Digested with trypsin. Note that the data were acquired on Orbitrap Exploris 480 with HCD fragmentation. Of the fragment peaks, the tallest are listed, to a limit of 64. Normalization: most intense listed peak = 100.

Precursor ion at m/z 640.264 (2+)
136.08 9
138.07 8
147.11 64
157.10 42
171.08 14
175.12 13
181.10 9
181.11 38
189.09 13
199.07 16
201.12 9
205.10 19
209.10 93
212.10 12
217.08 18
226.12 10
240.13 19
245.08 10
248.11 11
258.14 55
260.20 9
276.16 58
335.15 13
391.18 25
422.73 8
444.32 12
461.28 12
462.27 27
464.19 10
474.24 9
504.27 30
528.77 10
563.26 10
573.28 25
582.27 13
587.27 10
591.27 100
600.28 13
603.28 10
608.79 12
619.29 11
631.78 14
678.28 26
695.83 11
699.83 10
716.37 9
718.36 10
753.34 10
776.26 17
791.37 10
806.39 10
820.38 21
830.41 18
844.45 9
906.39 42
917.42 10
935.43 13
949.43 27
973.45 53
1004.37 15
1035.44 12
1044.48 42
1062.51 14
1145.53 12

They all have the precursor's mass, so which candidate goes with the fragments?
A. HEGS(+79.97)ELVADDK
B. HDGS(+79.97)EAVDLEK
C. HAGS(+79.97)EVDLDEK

HAGS(+79.97)EVDLDEK, option C. Matched b and y ions by option: 1 for A, 5 for B and 9 for C.

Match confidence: 99%
Fragment assignments: 147.11 y1, 276.16 y2, 391.18 y3, 504.27 y4, 619.29 y5, 718.36 y6, 209.10 b2, 776.26 b7, 1004.37 b9, 258.14 y2-H2O, 973.45 y9-H3PO4, 1044.48 y10-H3PO4, 248.11 b3-H2O, 335.15 b4-H3PO4, 464.19 b5-H3PO4, 563.26 b6-H3PO4, 678.28 b7-H3PO4, 791.37 b8-H3PO4, 906.39 b9-H3PO4, 1035.44 b10-H3PO4, 181.11 a2, 591.27 precursor-H3PO4++, 217.08 int. DE-CO, 245.08 int. DE